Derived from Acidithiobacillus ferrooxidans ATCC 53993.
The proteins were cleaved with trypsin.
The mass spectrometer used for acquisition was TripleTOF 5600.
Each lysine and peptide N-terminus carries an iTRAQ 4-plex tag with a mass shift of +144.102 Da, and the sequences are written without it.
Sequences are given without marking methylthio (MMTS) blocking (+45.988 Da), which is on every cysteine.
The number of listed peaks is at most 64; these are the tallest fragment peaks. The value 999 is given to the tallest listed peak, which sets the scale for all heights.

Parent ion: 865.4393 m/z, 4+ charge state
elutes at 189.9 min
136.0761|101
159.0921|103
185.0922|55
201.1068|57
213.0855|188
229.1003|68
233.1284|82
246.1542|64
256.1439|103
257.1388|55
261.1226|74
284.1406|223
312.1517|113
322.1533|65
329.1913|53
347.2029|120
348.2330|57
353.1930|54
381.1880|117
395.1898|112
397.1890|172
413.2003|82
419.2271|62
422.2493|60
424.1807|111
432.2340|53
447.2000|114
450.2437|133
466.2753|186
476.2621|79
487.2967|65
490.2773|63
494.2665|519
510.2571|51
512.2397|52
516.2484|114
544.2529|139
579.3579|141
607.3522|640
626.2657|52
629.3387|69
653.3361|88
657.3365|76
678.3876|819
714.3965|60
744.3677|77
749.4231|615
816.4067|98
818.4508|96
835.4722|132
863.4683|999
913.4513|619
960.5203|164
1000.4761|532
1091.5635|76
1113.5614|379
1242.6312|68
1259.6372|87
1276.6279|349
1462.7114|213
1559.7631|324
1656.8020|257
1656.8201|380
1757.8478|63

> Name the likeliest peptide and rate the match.
* TTFLAANPMVSLPDVTPPWYLSPYYAMLR [firm, 99%]

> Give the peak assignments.
imm. Y 136.0761, imm. W 159.0921, internal SP 185.0922, internal PD 213.0855, internal PM 229.1003, internal PY-CO 233.1284, b1 246.1542, internal PY 261.1226, internal PDV 312.1517, b2-H2O 329.1913, b2 347.2029, internal PPW 381.1880, internal SLPD 413.2003, internal PYY 424.1807, internal PWY 447.2000, a3 466.2753, b3-H2O 476.2621, y4 490.2773, b3 494.2665, internal PPWY 544.2529, a4 579.3579, b4 607.3522, y5 653.3361, internal PPWYL 657.3365, b5 678.3876, internal PPWYLS 744.3677, b6 749.4231, y6 816.4067, a7 835.4722, b7 863.4683, y7 913.4513, b8 960.5203, y8 1000.4761, b9 1091.5635, y9 1113.5614, b11-H2O 1259.6372, y10 1276.6279, y11 1462.7114, y12 1559.7631, y13 1656.8201, y14 1757.8478

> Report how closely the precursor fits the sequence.
The error is -8.5 ppm relative to the theoretical m/z of 865.4467.

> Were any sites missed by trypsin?
The peptide contains none.